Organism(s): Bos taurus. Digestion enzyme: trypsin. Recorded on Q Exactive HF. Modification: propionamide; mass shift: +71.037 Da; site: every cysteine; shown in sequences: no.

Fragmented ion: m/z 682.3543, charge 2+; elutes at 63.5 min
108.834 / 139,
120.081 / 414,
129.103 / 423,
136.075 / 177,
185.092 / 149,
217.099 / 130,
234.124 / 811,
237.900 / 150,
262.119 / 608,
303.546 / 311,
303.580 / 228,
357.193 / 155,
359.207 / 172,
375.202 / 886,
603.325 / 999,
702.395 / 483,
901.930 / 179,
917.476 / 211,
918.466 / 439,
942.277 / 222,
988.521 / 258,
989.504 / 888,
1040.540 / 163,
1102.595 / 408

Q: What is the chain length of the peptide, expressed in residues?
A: The peptide has 12 residues.

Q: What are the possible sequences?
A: NFLASQ(deam)VPFPSR
Confidence: 0.95

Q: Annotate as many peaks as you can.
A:
120.081,immonium F
185.092,internal PS
234.124,a2
262.119,b2
357.193,b3-H2O
359.207,y3
375.202,b3
603.325,y5
702.395,y6
918.466,y8
989.504,y9
1102.595,y10

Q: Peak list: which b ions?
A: b2 and b3.

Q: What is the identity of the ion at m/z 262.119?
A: m/z 262.119 is assigned as b2, that is, the first 2 residues (NF), charge 1+.

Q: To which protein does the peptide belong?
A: 3-hydroxyacyl-CoA dehydrogenase type-2 (HSD17B10, O02691), residues 215 to 226.

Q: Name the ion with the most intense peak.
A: It is y5 at m/z 603.325: the last 5 residues (PFPSR), charge 1+.